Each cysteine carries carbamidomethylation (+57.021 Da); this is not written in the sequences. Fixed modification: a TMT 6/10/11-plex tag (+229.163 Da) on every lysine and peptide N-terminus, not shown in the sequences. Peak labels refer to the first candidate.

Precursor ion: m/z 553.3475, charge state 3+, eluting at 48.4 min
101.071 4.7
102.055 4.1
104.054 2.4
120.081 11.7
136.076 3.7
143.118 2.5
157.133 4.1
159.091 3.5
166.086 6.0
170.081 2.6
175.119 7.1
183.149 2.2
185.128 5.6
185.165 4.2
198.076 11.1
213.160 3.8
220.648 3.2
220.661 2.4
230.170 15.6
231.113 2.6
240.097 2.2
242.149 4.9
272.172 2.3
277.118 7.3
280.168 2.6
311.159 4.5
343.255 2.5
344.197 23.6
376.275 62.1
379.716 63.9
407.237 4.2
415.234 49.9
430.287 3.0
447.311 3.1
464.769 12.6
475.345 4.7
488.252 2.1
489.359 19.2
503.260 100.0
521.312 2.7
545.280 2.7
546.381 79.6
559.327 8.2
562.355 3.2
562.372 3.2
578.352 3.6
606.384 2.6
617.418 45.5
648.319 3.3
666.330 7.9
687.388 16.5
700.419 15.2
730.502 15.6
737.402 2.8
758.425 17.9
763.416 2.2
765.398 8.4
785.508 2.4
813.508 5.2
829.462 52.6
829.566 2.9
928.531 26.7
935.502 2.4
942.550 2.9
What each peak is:
376.275,y1 +K
489.359,y2 +L
546.381,y3 +G
617.418,y4 +A
730.502,y5 +L
829.566,y6 +V
430.287,b2 +SL
559.327,b3 +E
687.388,b4 +Q
758.425,b5 +A
829.462,b6 +A
928.531,b7 +V
157.133,internal LA-CO
185.128,internal LA
185.165,internal VL-CO
213.160,internal VL
242.149,internal AAV
101.071,imm(Q)
102.055,imm(E)
230.170,tag ion
Proposed sequence: SLEQAAVLAGLK
Assignment confidence: very strong
Theoretical neutral mass: 1657.0180 Da; Intensity explained: 49%; Bonds covered: 10 of 11; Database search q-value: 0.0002; Neutral mass: 1657.021 Da; Order not fixed by the main ion series: S1-L2

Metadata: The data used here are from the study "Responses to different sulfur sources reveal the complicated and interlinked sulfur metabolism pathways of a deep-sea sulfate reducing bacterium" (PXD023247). The sample under study is from Oceanidesulfovibrio marinus. The sample: run type: fraction series; strain: CS1; material: cells. Proteins were digested with trypsin. Run on Q Exactive Plus, fragmented with HCD.